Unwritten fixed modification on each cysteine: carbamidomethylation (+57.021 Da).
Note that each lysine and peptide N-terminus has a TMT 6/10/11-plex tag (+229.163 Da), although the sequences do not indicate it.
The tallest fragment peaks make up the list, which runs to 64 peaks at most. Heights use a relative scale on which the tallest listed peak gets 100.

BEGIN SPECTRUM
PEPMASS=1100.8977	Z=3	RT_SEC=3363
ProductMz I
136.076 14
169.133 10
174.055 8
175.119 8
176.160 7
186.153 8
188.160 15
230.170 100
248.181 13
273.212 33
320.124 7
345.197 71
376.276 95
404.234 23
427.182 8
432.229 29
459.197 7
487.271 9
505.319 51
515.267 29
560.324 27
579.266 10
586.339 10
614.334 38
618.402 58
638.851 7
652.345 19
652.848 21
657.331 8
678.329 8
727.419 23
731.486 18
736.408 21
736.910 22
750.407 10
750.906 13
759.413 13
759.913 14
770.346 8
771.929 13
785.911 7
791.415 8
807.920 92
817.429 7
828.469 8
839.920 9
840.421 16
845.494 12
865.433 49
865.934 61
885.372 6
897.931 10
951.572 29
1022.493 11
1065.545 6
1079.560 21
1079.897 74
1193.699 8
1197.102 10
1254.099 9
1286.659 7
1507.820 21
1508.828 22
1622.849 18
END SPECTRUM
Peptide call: DSM[Oxidation]VLTW[Dioxidation]TRPVDDGGAEIEGYILEK
Confidence: moderate
Peak labels: [(136.08, "imm Y"), (230.17, "tag ion"), (345.20, "b1"), (376.28, "y1"), (404.23, "a2"), (427.18, "PVDD internal"), (432.23, "b2"), (505.32, "y2"), (515.27, "b3-CH4SO"), (579.27, "b3"), (614.33, "b4-CH4SO"), (618.40, "y3"), (678.33, "b4"), (727.42, "b5-CH4SO"), (731.49, "y4"), (791.42, "b5"), (828.47, "b6-CH4SO"), (839.92, "b12^2"), (840.42, "b12^2 iso1"), (951.57, "y6"), (1079.56, "p-CH4SO^3"), (1079.90, "p-CH4SO^3 iso1"), (1193.70, "y8"), (1507.82, "y12"), (1508.83, "y12 iso1"), (1622.85, "y13")]

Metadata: The biological material was derived from Mus musculus. Sample details: strain: C57BL/6 background; material: tibialis anterior muscle; health: mixed: healthy and Duchenne muscular dystrophy models; multiplexed genotypes: wild type, mdx, mdx52 (3 mice each); fraction: IEF fraction 09. Digestion enzyme: trypsin. Instrument used: Q Exactive. Fragmentation used: HCD.